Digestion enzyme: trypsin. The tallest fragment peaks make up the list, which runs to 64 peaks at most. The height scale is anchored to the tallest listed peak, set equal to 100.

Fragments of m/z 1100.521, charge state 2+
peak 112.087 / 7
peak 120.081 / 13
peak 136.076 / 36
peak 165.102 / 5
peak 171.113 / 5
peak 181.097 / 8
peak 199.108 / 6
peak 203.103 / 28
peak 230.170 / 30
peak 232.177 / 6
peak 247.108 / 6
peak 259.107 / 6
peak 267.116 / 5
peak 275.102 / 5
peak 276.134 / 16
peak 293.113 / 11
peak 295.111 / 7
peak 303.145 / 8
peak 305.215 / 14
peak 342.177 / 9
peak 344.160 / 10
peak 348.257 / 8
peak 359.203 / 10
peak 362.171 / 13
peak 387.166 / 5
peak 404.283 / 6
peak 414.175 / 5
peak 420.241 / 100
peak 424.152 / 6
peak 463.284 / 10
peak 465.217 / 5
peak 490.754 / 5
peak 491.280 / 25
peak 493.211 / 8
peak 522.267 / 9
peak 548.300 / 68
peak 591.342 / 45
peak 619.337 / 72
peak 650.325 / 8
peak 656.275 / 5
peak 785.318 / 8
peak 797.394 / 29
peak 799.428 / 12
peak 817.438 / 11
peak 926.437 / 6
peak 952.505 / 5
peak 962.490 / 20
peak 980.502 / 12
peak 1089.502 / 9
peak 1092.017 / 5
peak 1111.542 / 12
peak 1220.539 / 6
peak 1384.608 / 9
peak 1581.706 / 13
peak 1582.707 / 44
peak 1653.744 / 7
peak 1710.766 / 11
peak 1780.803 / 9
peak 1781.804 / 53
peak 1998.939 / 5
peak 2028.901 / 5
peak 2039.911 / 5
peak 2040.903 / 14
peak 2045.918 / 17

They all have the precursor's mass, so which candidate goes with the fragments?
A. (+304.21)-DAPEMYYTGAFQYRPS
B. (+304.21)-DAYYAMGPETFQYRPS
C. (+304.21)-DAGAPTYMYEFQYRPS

Answer: C
Matched b and y ions: 8 for A, 8 for B and 17 for C.

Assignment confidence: 0.99
Ion assignments: immonium R-NH3 (112.087); immonium F (120.081); immonium Y (136.076); int. PT-CO (171.113); int. PT-H2O (181.097); int. PT (199.108); y2 (203.103); int. YM-CO (267.116); int. YE-H2O (275.102); int. FQ (276.134); int. YE (293.113); int. YM (295.111); tag ion (305.215); y3-NH3 (342.177); int. PTY-H2O (344.160); y3 (359.203); int. PTY (362.171); b1 (420.241); int. MYE (424.152); a2 (463.284); b2 (491.280); int. PTYM (493.211); y4 (522.267); b3 (548.300); a4 (591.342); b4 (619.337); y5 (650.325); int. PTYMY (656.275); int. PTYMYE (785.318); y6 (797.394); b6-H2O (799.428); b6 (817.438); y7 (926.437); a7 (952.505); b7-H2O (962.490); b7 (980.502); y8 (1089.502); p-NH3^2 (1092.017); b8 (1111.542); y9 (1220.539); y12 (1581.706); y15 (1780.803)